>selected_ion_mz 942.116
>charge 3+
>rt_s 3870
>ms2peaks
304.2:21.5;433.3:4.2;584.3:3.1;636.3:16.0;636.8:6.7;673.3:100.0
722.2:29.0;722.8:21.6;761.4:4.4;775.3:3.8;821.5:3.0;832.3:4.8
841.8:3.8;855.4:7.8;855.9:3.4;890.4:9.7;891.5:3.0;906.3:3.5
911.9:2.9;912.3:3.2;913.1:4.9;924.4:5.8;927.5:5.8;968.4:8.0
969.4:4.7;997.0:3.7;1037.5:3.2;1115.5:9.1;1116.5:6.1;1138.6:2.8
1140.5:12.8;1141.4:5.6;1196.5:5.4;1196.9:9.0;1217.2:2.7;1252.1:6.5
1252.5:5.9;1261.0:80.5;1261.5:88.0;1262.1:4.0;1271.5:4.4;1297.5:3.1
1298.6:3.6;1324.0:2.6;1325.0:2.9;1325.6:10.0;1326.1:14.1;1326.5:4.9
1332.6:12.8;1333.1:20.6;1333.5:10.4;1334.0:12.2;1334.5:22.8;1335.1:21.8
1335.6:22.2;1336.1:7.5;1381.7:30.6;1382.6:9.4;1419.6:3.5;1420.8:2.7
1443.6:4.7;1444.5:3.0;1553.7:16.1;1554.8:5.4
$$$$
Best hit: (tmtpro)-QGATVEFTQDGDRPWGPC(cam)VDER
Match confidence: 0.99
Modifications: a TMTpro tag on the N-terminus and carbamidomethylation on C18
Calculated monoisotopic mass: 2823.3207 Da
Explained intensity: 41%
Bond coverage: 12 of 21
Precursor neutral mass: 2823.326 Da
Stretches of unproven order: G2-V5, Q9-D10, G11-D12, P14-W15, P17-D20
Fragment ions: y2 = 304.2 | y6 = 775.3 | y7 = 832.3 | y9 = 1115.5 | y10 = 1271.5 | y10²⁺ = 636.3 | y12 = 1443.6 | y12²⁺ = 722.2 | y21²⁺ = 1196.9 | b1 = 433.3 | b5 = 761.4 | b6 = 890.4 | b7 = 1037.5 | b8 = 1138.6 | b10 = 1381.7 | b12 = 1553.7 | b13²⁺ = 855.4 | b15²⁺ = 997.0 | b20²⁺ = 1261.5 | b21²⁺ = 1326.1 | b20-H2O²⁺ = 1252.1 | b6 iso1 = 891.5 | y9 iso1 = 1116.5 | b10 iso1 = 1382.6 | y12 iso1 = 1444.5 | b12 iso1 = 1554.8

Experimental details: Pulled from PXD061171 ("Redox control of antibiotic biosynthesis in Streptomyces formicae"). Organism of origin: Streptomyces formicae. The sample: material: whole-cell biomass; medium: SFM agar; time: 5 days growth. The proteins had been digested by trypsin. Measured on Orbitrap Eclipse (CID). Low-resolution MS/MS; allow 0.5 m/z on fragment masses.